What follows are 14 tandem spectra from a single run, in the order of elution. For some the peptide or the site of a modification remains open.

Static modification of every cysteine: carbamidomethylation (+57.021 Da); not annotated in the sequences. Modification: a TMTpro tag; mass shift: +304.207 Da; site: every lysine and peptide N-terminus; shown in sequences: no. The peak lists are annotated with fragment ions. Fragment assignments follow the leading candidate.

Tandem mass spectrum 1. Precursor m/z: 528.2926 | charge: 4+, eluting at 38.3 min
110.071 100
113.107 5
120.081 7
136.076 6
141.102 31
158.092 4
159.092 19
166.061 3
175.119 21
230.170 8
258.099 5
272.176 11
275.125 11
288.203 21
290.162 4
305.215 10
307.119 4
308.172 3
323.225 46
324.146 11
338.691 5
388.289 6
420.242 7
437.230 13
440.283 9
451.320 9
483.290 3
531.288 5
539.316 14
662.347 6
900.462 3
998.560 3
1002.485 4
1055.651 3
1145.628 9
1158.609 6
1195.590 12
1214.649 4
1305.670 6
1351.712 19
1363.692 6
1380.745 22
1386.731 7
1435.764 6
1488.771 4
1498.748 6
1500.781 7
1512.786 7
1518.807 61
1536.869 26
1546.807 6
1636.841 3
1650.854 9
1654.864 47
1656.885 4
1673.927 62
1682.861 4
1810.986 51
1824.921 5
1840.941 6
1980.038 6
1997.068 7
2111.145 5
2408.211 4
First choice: not identified
Neutral mass: 2109.141 Da

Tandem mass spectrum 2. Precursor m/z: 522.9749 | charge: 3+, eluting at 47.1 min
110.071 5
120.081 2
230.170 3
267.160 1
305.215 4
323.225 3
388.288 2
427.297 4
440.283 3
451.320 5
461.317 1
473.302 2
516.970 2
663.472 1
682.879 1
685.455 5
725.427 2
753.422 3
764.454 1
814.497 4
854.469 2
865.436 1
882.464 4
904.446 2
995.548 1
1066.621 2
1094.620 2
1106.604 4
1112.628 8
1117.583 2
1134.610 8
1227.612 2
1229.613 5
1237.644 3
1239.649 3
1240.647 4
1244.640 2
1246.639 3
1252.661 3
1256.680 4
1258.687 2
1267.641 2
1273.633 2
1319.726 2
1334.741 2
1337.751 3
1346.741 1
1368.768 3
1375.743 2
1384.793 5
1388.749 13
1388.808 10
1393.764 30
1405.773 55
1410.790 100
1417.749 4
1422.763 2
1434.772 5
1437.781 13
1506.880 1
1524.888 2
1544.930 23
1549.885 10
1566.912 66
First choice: no reliable match
Neutral mass: 1565.903 Da

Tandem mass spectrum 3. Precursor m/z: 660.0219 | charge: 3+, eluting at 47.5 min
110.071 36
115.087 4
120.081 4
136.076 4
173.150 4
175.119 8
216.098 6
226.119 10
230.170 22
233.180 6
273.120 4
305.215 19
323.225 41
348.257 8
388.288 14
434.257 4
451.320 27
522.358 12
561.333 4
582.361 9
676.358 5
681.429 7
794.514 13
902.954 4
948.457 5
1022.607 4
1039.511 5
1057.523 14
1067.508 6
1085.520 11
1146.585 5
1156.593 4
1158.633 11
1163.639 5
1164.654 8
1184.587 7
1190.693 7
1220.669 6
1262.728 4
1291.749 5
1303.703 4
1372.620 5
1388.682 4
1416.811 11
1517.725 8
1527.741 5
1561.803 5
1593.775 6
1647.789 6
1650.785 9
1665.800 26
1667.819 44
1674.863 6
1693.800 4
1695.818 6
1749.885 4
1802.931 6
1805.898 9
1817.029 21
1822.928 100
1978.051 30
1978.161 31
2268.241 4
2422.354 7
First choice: unidentified
Neutral mass: 1977.044 Da

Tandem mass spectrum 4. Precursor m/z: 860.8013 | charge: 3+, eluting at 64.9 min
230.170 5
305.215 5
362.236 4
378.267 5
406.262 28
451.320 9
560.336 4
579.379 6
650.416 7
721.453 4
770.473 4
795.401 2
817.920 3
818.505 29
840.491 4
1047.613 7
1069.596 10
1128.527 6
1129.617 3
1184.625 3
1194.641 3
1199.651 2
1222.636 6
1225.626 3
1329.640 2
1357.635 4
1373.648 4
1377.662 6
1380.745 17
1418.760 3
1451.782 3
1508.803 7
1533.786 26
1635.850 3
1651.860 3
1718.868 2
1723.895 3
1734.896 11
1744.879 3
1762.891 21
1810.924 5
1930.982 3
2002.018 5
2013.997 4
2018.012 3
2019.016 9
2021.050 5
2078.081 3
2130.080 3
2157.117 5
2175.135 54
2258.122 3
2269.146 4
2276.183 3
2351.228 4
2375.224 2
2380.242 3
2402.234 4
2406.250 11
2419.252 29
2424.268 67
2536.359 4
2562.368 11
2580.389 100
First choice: unidentified
Neutral mass: 2579.382 Da

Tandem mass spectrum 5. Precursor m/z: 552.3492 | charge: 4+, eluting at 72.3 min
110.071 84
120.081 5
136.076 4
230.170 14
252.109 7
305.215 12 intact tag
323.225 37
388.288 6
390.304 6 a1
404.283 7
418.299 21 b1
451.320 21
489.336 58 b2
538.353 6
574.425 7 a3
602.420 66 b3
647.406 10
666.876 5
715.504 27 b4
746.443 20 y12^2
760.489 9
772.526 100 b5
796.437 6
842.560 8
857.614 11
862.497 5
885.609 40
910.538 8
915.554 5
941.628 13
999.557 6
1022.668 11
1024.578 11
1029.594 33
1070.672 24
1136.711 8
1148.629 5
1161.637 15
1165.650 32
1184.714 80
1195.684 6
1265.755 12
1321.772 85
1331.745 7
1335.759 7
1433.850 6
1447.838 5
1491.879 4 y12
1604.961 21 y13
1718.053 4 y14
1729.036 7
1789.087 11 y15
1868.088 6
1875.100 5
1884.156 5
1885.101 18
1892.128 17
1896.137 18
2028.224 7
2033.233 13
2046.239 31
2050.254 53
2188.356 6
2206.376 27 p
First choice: IALLGDAAVGKTSLLR (55%)
Neutral mass: 2205.368 Da

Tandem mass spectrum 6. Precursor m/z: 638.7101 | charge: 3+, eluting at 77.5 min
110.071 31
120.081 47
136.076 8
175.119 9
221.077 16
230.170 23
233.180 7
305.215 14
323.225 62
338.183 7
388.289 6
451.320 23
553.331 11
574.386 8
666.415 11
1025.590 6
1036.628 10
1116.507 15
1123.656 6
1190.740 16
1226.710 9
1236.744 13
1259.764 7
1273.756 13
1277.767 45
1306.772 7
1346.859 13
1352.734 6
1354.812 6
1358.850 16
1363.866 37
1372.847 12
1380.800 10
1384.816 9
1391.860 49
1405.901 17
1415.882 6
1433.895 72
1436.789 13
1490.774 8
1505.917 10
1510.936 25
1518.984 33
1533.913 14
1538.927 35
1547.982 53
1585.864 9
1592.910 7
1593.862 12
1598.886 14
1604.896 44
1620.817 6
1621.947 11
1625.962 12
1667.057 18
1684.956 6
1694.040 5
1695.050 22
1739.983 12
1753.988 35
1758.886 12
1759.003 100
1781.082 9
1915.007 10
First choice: unknown
Neutral mass: 1913.108 Da

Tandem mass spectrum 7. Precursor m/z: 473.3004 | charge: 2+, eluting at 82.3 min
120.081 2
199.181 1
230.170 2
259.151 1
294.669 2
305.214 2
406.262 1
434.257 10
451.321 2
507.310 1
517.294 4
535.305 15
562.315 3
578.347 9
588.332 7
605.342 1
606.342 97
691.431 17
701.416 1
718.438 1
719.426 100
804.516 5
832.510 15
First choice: no reliable match
Neutral mass: 944.586 Da

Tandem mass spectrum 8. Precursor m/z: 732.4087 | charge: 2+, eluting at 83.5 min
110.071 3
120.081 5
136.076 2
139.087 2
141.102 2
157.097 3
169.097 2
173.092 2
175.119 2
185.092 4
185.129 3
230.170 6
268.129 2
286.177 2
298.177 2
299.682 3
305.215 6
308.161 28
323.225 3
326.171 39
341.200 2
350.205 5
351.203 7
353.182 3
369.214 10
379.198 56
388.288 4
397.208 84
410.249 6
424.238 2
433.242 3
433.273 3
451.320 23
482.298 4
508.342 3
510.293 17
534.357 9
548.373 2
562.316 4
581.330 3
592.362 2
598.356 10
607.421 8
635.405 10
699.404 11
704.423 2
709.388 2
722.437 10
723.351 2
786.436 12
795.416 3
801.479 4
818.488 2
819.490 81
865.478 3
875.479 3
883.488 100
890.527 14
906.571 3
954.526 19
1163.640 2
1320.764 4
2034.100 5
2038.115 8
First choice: unassigned
Neutral mass: 1462.803 Da

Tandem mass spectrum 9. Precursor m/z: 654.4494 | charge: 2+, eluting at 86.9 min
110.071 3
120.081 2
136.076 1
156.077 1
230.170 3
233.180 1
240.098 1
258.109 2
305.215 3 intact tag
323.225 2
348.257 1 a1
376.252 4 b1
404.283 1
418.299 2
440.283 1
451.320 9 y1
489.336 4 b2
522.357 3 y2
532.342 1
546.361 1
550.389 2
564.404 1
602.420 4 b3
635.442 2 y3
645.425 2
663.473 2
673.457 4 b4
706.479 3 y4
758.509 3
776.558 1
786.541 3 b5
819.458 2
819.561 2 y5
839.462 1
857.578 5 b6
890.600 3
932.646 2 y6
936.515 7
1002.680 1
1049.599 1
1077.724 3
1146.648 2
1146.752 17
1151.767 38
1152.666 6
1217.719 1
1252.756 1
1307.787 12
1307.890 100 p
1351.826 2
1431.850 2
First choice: ALLALAK (90%)
PTMs: only the fixed ones
Intensity explained: 53%
Bonds covered: 6 of 6
Neutral mass: 1306.884 Da

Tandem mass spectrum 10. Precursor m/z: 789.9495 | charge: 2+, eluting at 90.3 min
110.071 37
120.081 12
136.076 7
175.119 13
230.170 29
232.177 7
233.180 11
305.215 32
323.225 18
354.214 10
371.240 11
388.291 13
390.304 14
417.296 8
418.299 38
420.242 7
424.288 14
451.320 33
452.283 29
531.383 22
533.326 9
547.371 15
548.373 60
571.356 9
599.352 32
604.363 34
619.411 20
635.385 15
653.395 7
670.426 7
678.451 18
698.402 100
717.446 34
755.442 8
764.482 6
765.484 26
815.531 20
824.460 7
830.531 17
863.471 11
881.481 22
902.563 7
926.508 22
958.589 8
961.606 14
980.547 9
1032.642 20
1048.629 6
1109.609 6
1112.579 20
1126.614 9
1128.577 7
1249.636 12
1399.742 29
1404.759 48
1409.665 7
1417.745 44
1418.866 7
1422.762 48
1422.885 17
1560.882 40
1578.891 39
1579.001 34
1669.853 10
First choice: not identified
Neutral mass: 1577.884 Da

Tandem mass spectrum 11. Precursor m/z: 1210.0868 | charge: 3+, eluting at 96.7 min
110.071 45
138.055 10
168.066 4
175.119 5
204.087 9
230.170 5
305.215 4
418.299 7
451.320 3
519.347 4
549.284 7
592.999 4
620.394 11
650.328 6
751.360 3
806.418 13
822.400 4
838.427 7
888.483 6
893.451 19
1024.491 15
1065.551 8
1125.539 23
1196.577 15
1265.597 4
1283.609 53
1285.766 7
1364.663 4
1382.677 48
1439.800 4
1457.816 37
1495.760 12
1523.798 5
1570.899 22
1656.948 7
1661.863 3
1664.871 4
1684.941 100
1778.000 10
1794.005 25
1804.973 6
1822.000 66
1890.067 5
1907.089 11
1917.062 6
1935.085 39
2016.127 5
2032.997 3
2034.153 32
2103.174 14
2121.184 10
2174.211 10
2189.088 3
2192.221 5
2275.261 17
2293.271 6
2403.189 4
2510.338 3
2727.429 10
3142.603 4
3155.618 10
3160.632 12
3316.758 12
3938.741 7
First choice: unidentified
Neutral mass: 3627.239 Da

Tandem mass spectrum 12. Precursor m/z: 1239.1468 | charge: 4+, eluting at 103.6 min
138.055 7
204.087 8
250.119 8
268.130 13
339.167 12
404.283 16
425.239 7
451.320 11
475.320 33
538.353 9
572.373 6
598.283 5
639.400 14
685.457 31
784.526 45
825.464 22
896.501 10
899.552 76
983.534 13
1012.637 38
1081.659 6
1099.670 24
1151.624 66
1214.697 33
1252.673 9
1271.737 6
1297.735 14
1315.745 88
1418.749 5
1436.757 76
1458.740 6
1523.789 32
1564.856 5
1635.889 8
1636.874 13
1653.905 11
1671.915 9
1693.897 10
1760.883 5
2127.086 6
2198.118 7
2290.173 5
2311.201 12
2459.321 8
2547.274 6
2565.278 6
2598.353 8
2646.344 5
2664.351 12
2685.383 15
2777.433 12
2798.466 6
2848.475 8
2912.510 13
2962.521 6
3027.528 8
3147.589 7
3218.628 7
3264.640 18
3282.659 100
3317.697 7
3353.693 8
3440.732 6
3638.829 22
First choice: no reliable match
Neutral mass: 4952.558 Da

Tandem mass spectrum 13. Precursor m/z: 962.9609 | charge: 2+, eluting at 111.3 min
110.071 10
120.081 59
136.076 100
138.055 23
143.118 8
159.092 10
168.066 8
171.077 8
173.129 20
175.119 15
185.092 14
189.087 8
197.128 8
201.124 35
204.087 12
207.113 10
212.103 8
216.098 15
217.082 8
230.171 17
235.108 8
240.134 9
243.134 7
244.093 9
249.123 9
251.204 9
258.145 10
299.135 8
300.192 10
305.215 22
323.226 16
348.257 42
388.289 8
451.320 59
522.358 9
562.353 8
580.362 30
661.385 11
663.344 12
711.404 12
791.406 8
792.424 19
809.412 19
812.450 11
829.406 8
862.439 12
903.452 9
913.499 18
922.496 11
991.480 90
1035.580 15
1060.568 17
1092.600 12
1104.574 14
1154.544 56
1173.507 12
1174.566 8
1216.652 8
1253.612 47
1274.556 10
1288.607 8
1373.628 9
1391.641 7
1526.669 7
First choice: unknown
Neutral mass: 1923.907 Da

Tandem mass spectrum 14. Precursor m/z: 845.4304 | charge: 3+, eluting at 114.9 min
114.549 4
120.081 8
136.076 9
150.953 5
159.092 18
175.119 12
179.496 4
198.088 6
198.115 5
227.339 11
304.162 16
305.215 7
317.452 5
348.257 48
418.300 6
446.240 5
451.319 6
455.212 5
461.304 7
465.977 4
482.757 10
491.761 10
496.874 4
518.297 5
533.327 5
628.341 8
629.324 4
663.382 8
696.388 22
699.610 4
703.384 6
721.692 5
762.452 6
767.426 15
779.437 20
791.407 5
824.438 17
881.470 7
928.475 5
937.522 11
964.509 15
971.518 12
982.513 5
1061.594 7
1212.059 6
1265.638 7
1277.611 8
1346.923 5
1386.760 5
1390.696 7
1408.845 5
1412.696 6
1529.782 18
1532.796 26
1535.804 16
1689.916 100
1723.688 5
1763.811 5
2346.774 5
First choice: no confident match
Neutral mass: 2533.269 Da

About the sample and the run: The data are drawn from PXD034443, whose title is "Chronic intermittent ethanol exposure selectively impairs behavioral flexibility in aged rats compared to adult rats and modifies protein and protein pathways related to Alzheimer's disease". Organism(s): Rattus norvegicus. Recorded for this sample: material: hippocampus; time: young adult (8 weeks old at start); tmt mix: ethanol gavage and water gavage rats; fraction: 2. The protein sample was treated with trypsin for digestion. Instrument of acquisition: Q Exactive HF.